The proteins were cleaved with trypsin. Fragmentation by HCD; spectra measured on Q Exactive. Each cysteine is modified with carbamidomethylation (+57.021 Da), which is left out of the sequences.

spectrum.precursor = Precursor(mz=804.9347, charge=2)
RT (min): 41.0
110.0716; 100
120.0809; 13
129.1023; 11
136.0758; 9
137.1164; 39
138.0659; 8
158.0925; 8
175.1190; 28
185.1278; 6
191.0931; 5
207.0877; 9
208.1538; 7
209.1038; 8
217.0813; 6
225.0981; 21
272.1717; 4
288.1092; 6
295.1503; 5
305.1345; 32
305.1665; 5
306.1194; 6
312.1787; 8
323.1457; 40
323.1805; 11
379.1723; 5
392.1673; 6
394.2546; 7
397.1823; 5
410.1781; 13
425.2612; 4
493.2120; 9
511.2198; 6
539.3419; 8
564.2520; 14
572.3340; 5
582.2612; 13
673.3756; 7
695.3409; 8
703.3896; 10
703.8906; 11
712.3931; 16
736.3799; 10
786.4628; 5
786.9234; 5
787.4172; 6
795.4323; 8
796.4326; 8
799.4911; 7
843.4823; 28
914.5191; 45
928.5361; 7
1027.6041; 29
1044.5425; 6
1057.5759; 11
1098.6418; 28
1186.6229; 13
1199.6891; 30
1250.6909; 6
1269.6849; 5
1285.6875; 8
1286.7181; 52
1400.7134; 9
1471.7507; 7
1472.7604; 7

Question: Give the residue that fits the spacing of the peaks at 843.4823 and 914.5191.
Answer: The separation is 71.0368, consistent with alanine (A) at residue mass 71.0371.

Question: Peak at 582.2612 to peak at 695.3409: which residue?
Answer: Measured gap 113.0797 versus residue mass 113.0841: a match to leucine or isoleucine (L/I).

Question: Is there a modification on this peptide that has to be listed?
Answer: No, there is none to report.

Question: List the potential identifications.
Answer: NAHSTAIAGLTFLHR
Reliability: 99%
Next best: nothing close

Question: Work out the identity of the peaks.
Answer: 110.0716 [Imm-H]; 120.0809 [Imm-F]; 158.0925 [a2]; 175.1190 [y1]; 185.1278 [internal AI]; 207.0877 [internal HS-H2O]; 209.1038 [internal AH]; 225.0981 [internal HS]; 295.1503 [a3]; 305.1345 [b3-H2O]; 306.1194 [b3-NH3]; 312.1787 [y2]; 323.1457 [b3]; 392.1673 [b4-H2O]; 397.1823 [internal AHST]; 410.1781 [b4]; 425.2612 [y3]; 493.2120 [b5-H2O]; 511.2198 [b5]; 564.2520 [b6-H2O]; 572.3340 [y4]; 582.2612 [b6]; 673.3756 [y5]; 695.3409 [b7]; 703.3896 [y13-H2O++]; 703.8906 [y13-H2O++ isotope]; 712.3931 [y13++]; 786.4628 [y6]; 843.4823 [y7]; 914.5191 [y8]; 1027.6041 [y9]; 1098.6418 [y10]; 1199.6891 [y11]; 1269.6849 [y12-NH3]; 1286.7181 [y12]

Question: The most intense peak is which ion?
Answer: The peak at m/z 110.0716 belongs to Imm-H, i.e. the immonium ion of histidine.

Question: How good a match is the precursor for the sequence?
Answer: The computed m/z is 804.9339; the error is therefore +1.0 ppm.